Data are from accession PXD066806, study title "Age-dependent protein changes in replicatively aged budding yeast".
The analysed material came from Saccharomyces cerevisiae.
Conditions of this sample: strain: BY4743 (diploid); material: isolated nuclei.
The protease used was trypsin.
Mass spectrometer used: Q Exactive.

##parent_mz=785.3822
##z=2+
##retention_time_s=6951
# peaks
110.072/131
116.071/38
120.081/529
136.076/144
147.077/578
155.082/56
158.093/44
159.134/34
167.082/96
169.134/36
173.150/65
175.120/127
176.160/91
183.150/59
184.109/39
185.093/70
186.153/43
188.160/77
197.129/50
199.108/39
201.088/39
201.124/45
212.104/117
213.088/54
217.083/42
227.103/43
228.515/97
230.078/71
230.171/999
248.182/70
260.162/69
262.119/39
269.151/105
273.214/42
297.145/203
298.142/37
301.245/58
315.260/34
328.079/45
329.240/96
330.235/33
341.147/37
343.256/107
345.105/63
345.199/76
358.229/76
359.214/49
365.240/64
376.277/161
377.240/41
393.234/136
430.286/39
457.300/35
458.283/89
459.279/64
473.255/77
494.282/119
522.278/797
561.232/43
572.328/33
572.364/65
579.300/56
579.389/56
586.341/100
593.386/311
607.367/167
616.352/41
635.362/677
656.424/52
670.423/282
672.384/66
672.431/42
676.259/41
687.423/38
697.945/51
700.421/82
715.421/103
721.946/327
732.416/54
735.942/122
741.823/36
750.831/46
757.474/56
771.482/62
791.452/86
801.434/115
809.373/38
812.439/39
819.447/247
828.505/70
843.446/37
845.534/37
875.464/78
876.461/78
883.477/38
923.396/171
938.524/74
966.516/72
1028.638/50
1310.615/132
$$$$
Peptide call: (+229.16)-YELPSFNDDIQ
ID confidence: 99%
PTMs: a TMT 6/10/11-plex tag on the N-terminus
Molecular formula: C68[13C]4H105N14[15N]O24
Precursor mass error: -4.0 ppm
Intensity explained: 47%
Backbone bonds with an ion: 8 of 10
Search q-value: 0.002
Specificity: one end was not made by the enzyme
Stretches of unproven order: N7-D9
Ion assignments:
F immonium: 120.08
Y immonium: 136.08
y1: 147.08
tag ion: 230.17
y2: 260.16
NDD internal: 345.11
a1: 365.24
b1: 393.23
a2: 494.28
b2: 522.28
PSFND internal: 561.23
a3: 607.37
b3: 635.36
PSFNDD internal: 676.26
b4: 732.42
a5: 791.45
b5-H2O: 801.43
b5: 819.45
a6: 938.52
b6: 966.52
b9: 1310.62